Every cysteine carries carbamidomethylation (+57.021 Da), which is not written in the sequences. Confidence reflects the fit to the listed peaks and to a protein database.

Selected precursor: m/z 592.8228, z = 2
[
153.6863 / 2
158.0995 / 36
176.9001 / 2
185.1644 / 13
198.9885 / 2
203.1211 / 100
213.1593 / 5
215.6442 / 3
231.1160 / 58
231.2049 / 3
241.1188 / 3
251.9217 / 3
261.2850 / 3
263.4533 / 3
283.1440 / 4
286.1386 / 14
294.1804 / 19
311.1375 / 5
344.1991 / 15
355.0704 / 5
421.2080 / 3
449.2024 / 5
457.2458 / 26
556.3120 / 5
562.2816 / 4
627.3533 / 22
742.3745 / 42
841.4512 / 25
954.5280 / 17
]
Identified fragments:
m/z 294.1804: y(2) +FK
m/z 457.2458: y(3) +Y
m/z 556.3120: y(4) +V
m/z 627.3533: y(5) +A
m/z 742.3745: y(6) +N[Deamidated]
m/z 841.4512: y(7) +V
m/z 954.5280: y(8) +L
m/z 231.1160: b(2) +MV
m/z 344.1991: b(3) +L
m/z 203.1211: a(2)
m/z 185.1644: internal-VL-28
m/z 213.1593: internal-VL
m/z 283.1440: internal-YF-28
m/z 286.1386: internal-VN[Deamidated]A
m/z 311.1375: internal-YF
m/z 449.2024: internal-N[Deamidated]AVY
Candidate peptides:
1. MVLVN[Deamidated]AVYFK, confident
PTMs: deamidation on N5
Molecular formula: C57H89N11O14S
Calculated mass: 1183.6311 Da
Order not fixed by the main ion series: M1-V2, F9-K10

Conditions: In terms of species, the sample is from Homo sapiens. The sample: material: monocyte culture supernatant (secretome); method: SDS-PAGE in-gel digest, nanoLC-MS/MS Q Exactive HCD, label-free. MS2 fragmentation method: HCD.